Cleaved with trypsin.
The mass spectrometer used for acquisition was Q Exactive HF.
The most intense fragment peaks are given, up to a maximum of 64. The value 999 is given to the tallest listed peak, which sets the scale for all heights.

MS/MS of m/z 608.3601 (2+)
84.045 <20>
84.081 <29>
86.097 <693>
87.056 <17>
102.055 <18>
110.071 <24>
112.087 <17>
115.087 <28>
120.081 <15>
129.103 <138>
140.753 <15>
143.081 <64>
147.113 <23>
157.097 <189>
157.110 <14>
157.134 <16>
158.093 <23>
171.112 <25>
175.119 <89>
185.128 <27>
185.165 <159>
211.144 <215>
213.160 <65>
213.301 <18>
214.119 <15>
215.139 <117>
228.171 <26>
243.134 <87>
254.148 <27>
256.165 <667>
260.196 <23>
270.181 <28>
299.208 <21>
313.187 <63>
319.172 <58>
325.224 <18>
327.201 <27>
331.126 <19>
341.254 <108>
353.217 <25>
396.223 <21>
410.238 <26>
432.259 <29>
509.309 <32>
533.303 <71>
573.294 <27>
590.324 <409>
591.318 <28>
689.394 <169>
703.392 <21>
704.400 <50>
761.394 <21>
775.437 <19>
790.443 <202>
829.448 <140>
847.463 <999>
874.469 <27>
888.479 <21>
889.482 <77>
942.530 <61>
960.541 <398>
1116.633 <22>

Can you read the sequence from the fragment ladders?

The neutral mass is 1214.706 Da for the 2+ precursor at m/z 608.3601.

y ladder from the C-terminus, baseline water + proton = 19.018:
y1 175.119: +156.101 = R
y3 319.172: +144.053 = a gap, perhaps G + S
y4 432.259: +113.087 = L/I
y5 533.303: +101.044 = T
y6 590.324: +57.021 = G
y7 689.394: +99.070 = V
y8 790.443: +101.049 = T
y9 847.463: +57.020 = G
y10 960.541: +113.078 = L/I
y(n) 1116.633: +156.092 = a gap, perhaps R, or G + V
Difference between MH+ and the last y ion: 99.08 = V

Take a proton (1.007) as the start and read the b series from the N-terminus:
b(n) 157.097: +156.090 = a gap, perhaps R, or G + V
b(n) 256.165: +99.068 = V

Between the cleavages of b 157.097 and y 1116.633, by the precursor mass: 57.01 = G

From these steps alone: VGVLGTVGTL(144.053 Da)R. L stands for leucine or isoleucine, which have the same mass.

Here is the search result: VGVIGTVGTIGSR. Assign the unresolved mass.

The gap of 144.053 is GS, calculated 144.053.
Total: 1214.698 Da calculated, 1214.706 Da from the precursor.

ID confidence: 90%
Ion assignments: 175.119 = y1 +R, 319.172 = y3 +GS, 432.259 = y4 +I, 533.303 = y5 +T, 590.324 = y6 +G, 689.394 = y7 +V, 790.443 = y8 +T, 847.463 = y9 +G, 960.541 = y10 +I, 1116.633 = y12 +GV, 157.097 = b2 +VG, 256.165 = b3 +V, 157.110 = y1-18, 158.093 = y1-17, 573.294 = y6-17, 829.448 = y9-18, 942.530 = y10-18, 509.309 = b6-18, 129.103 = a2, 228.171 = a3, 171.112 = int(IG), 185.165 = int(VI-28), 213.160 = int(VI), 215.139 = int(TI), 270.181 = int(GVI), 327.201 = int(GVIG), 86.097 = L/I immonium, 112.087 = R-17 immonium